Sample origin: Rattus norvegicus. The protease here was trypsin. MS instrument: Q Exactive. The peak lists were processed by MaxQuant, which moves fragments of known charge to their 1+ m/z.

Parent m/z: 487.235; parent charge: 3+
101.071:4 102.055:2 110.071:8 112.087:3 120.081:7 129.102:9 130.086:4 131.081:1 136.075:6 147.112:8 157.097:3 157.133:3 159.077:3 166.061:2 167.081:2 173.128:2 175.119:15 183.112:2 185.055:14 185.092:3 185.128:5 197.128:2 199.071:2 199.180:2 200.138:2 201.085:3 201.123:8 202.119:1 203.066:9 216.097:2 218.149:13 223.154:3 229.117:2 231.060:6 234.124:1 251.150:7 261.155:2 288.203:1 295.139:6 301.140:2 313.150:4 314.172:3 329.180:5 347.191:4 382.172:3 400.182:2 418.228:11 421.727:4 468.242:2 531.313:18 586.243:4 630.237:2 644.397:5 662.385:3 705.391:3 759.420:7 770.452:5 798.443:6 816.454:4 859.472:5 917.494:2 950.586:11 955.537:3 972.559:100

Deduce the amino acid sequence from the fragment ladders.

The precursor has m/z 487.235 and charge 3+, which gives a neutral mass of 1458.683 Da.

y ions in order from the C-terminus, measured from water plus a proton (19.018):
y1 147.112: +128.094 = K
y2 218.149: +71.037 = A
y3 347.191: +129.042 = E
y4 418.228: +71.037 = A
y5 531.313: +113.085 = L/I
y6 644.397: +113.084 = L/I
y7 759.420: +115.023 = perhaps D
y9 917.494: +158.074 = a gap that may be A + S, or G + T (this step gives no order)
Subtract the last y ion from the whole peptide (MH+): 542.20 = a stretch of undetermined residues

b series (read from the N-terminus; start 1.007, a proton):
b2 231.060: +230.053 = perhaps D + D
b 630.237: +399.177 = a stretch of undetermined residues

Between the cleavages of b 231.060 and y 917.494, by the precursor mass: 312.14 = a stretch of undetermined residues
Between the cleavages of b 630.237 and y 917.494, by the precursor mass: 87.03 = S
Between the cleavages of b 630.237 and y 759.420, by the precursor mass: 71.04 = A

Putting the steps together: [230.053 Da][312.14 Da]SA[115.023 Da]LLAEAK. This is not a full sequence. L = Leu or Ile.

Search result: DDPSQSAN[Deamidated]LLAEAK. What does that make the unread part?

Gap 230.053 -> DD (230.054)
Gap 312.14 -> PSQ (312.143)
Gap 115.023 -> N[Deamidated] (115.027)
The peptide's calculated mass is 1458.684 Da.

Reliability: 99%
Ions assigned: 147.11 [y1 +K]; 218.15 [y2 +A]; 347.19 [y3 +E]; 418.23 [y4 +A]; 531.31 [y5 +L]; 644.40 [y6 +L]; 759.42 [y7 +N[Deamidated]]; 917.49 [y9 +SA]; 231.06 [b2 +DD]; 630.24 [b6]; 129.10 [y1-H2O]; 130.09 [y1-NH3]; 200.14 [y2-H2O]; 201.12 [y2-NH3]; 329.18 [y3-H2O]; 203.07 [a2]; 295.14 [int. PSQ-H2O]; 313.15 [int. PSQ]; 314.17 [int. LAE]; 400.18 [int. PSQS]; 586.24 [int. PSQSAN[Deamidated]]; 101.07 [immonium Q]; 102.06 [immonium E]